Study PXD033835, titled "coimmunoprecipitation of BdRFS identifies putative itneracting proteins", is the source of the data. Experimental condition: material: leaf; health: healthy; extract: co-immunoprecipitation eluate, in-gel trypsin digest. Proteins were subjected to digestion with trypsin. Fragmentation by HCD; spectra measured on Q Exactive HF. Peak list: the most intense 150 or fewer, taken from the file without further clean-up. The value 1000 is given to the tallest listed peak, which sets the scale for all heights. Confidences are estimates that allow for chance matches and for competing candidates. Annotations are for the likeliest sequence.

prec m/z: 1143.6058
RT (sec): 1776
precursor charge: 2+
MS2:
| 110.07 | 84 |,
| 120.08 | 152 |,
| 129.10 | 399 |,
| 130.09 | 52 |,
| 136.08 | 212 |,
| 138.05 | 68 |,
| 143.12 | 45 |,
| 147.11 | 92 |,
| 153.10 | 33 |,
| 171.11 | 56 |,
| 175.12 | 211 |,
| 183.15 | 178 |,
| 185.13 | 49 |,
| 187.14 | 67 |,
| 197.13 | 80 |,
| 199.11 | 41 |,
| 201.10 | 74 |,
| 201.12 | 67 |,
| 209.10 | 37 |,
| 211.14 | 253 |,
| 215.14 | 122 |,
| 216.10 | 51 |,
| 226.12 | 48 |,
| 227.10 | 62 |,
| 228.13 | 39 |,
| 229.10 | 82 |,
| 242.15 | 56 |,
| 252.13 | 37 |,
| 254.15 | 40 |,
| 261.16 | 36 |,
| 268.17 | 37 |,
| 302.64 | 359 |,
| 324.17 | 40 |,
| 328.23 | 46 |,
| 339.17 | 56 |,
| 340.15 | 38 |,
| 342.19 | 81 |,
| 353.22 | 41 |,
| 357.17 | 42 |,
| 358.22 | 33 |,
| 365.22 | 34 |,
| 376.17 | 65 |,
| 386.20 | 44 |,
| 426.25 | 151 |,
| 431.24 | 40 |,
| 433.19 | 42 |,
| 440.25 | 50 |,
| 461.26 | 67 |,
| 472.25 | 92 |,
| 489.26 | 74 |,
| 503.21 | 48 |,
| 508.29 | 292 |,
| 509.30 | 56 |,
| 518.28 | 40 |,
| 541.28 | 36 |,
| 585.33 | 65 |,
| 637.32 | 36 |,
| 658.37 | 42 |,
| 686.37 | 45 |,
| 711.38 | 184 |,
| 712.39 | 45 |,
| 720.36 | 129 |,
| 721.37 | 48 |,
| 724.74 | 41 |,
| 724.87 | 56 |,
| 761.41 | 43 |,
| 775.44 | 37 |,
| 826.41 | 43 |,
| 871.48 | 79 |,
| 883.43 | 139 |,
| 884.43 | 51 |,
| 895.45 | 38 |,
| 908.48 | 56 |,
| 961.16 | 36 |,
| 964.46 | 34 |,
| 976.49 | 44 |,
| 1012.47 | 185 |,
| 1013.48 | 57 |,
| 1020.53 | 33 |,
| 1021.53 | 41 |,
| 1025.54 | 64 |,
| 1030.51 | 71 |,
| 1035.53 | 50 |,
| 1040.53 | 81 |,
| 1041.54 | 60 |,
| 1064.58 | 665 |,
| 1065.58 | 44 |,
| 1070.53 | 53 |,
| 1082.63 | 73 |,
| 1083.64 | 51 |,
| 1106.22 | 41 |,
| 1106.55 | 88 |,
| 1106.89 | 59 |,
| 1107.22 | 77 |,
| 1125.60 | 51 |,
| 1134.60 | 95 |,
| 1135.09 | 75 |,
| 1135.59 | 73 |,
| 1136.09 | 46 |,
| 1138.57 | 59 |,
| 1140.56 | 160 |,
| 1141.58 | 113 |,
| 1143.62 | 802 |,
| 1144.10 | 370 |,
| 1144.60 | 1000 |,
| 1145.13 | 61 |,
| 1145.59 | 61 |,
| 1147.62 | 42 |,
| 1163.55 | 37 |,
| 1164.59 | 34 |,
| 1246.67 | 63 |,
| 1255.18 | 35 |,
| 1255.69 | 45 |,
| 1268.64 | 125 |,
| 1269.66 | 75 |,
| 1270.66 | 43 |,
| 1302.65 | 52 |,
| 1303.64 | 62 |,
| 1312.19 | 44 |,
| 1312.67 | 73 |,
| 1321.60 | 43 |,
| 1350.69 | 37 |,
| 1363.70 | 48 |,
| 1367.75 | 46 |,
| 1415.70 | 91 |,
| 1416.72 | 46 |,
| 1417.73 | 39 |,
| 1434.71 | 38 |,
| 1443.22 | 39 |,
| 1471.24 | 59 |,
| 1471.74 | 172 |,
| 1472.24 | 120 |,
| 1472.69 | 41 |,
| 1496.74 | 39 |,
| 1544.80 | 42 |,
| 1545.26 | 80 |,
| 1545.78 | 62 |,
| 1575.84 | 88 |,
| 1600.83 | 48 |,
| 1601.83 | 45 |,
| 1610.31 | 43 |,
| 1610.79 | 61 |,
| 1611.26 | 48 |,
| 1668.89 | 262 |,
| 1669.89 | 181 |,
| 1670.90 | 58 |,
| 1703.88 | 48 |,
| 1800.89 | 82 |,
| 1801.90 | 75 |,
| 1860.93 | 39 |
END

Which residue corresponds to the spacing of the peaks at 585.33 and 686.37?
gap=101.04; residue=threonine (T); residue mass=101.05

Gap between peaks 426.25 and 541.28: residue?
The separation is 115.03, consistent with aspartate (D) at residue mass 115.03.

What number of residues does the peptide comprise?
Peptide length = 21 residues.

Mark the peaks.
| m/z | ion |
|---|---|
| 147.11 | y1 +K |
| 426.25 | y4 +HAA |
| 541.28 | y5 +D |
| 711.38 | y7 +GL |
| 826.41 | y8 +D |
| 1040.53 | y10 +TL |
| 1302.65 | y12 +FD |
| 1415.70 | y13 +L |
| 1600.83 | y15 +GK |
| 472.25 | b4 |
| 585.33 | b5 +L |
| 686.37 | b6 +T |
| 871.48 | b8 +GK |
| 1246.67 | b11 +LFD |
| 1575.84 | b14 +TLD |
| 1860.93 | b17 +GLD |
| 1070.53 | b20^2 +HAA |
| 129.10 | y1-H2O |
| 130.09 | y1-NH3 |
| 637.32 | y6-NH3 |
| 1020.53 | y19-H2O^2 |
| 201.12 | a2 |
| 1134.60 | p-H2O^2 |
| 1135.09 | p-NH3^2 |
| 110.07 | imm H |
| 120.08 | imm F |
| 712.39 | y7 isotope |
| 1041.54 | y10 isotope |
| 1135.59 | p-NH3^2 isotope |
| 1136.09 | p-NH3^2 2nd isotope |
| 1303.64 | y12 isotope |
| 1601.83 | y15 isotope |

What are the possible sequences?
DLKDLTGKLFDTLDGLDHAAK, firm

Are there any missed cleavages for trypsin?
2 (after K3 and K8).